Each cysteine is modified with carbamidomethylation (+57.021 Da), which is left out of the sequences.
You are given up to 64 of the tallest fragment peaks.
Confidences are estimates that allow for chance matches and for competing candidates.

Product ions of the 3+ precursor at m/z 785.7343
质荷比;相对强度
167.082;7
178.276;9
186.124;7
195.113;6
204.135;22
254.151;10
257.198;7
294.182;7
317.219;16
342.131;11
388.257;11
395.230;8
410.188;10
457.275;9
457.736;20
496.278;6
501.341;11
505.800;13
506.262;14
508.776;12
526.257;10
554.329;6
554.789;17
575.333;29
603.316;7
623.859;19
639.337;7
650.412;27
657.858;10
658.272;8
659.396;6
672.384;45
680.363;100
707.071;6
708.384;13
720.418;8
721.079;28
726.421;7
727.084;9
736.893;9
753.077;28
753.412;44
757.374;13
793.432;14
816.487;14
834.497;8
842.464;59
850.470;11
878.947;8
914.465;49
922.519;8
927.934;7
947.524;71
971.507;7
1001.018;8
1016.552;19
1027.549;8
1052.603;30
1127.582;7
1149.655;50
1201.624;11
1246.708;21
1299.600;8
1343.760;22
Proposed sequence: KKGPRT(ph)PS(ph)PPPPIPEDIALGK
Reliability: 99%
Molecular formula: C100H169N27O34P2; Calculated monoisotopic mass: 2354.1800 Da; Precursor error: +0.4 ppm; Share of listed intensity explained: 58%; Backbone bonds with an ion: 10 of 20; Measured neutral mass: 2354.181 Da; Residues whose order the peaks leave open: G3-S8, P12-I13, P14-D16, G20-K21
Peaks accounted for: y2-H2O at 186.12, internal PP at 195.11, y2 at 204.14, b2 at 257.20, y3 at 317.22, internal PED at 342.13, y4 at 388.26, b8-H3PO4²⁺ at 457.74, y5 at 501.34, b9-H3PO4²⁺ at 506.26, internal PEDIA at 526.26, b10-H3PO4²⁺ at 554.79, y11²⁺ at 575.33, b11-H3PO4²⁺ at 603.32, y12²⁺ at 623.86, internal PEDIAL at 639.34, b6-H3PO4 at 650.41, y13²⁺ at 672.38, b13-H3PO4²⁺ at 708.38, precursor-H3PO4³⁺ at 753.08, precursor-H3PO4³⁺+i at 753.41, b13²⁺ at 757.37, y8 at 842.46, b16-H3PO4²⁺ at 878.95, b8-H3PO4 at 914.47, b16²⁺ at 927.93, y19-H3PO4²⁺ at 1001.02, b19-H3PO4²⁺ at 1027.55, y10 at 1052.60, y11 at 1149.66, y12 at 1246.71, y13 at 1343.76

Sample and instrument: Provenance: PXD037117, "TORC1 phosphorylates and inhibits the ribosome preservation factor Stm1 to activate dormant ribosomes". The study's record names Saccharomyces cerevisiae and Homo sapiens. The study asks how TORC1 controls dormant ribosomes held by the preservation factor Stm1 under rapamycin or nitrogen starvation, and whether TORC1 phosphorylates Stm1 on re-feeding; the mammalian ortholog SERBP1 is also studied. Conditions of this sample: extract: phosphopeptides (Fe(III)-IMAC enrichment). Data were collected on Orbitrap Fusion Lumos.